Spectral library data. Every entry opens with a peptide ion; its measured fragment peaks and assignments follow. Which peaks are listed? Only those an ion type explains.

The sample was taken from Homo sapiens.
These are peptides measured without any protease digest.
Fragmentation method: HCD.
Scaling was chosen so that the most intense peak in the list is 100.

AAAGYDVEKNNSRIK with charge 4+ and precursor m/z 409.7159
101.071	6	internal-AG-CO
102.055	4	imm E
115.087	64	a(2)
129.066	7	internal-AG
129.102	38	y(1)-H2O
130.086	20	y(1)-NH3
136.076	100	imm Y
143.082	30	b(2)
147.113	12	y(1)
187.108	24	internal-DV-CO
193.097	43	internal-GY-CO
215.103	8	internal-DV
221.092	16	internal-GY
251.104	5	internal-YD-CO
279.098	11	internal-YD
336.119	27	internal-GYD
407.157	4	internal-AGYD
421.746	4	y(7)-NH3++
430.258	12	y(7)++
485.776	7	y(8)-H2O++
486.269	7	y(8)-NH3++
494.780	13	y(8)++
503.333	6	y(4)
544.315	13	y(9)++
592.827	5	y(10)-H2O++
593.320	7	y(10)-NH3++
601.826	26	y(10)++
617.376	13	y(5)
683.362	7	y(11)++
711.870	11	y(12)++
714.391	10	y(6)-NH3
731.419	42	y(6)
842.487	7	y(7)-NH3
859.510	25	y(7)
971.530	9	y(8)-NH3
988.553	35	y(8)
1087.628	10	y(9)
1202.646	9	y(10)
Match confidence: 0.99